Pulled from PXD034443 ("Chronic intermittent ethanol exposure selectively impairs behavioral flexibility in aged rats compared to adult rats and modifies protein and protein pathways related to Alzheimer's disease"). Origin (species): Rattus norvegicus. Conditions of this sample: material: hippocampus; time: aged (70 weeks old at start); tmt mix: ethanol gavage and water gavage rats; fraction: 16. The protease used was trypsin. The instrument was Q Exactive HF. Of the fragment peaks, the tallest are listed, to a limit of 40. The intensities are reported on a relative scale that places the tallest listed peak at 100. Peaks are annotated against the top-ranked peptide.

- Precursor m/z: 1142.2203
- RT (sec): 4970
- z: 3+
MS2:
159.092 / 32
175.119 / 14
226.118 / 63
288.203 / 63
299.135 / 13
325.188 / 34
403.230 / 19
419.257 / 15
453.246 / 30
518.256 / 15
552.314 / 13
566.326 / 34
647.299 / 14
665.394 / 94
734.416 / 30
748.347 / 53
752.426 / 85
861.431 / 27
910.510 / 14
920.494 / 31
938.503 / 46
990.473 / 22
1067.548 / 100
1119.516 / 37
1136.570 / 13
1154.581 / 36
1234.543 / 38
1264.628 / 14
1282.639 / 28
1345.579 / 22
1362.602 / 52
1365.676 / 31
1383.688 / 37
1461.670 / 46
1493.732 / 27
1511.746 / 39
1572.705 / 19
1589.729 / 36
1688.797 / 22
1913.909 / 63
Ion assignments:
- 159.092: immonium W
- 175.119: y1
- 226.118: int(QP)
- 288.203: y2
- 325.188: int(PQV)
- 403.230: y3
- 419.257: b1
- 453.246: int(QPQV)
- 518.256: y4
- 552.314: int(PQVQV)
- 566.326: b2
- 647.299: y5
- 665.394: b3
- 734.416: b4-H2O
- 748.347: y6
- 752.426: b4
- 861.431: y7
- 910.510: a5
- 920.494: b5-H2O
- 938.503: b5
- 990.473: y8
- 1067.548: b6
- 1119.516: y9
- 1136.570: b7-H2O
- 1154.581: b7
- 1234.543: y10
- 1264.628: b8-H2O
- 1282.639: b8
- 1345.579: y11-NH3
- 1362.602: y11
- 1365.676: b9-H2O
- 1383.688: b9
- 1461.670: y12
- 1493.732: b10-H2O
- 1511.746: b10
- 1572.705: y13-NH3
- 1589.729: y13
- 1688.797: y14
- 1913.909: y16
Interpretation: (+304.21)-NFVSWESQTQPQVQVQDEEITEDDLR 99%
Elemental formula: C141[13C]7H227N37[15N]2O54 | Theoretical neutral mass: 3423.6391 Da | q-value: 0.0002 | From protein: Syntaxin-7 (Stx7, O70257) | Organism: Rattus norvegicus | Stretches of unproven order: P11-Q12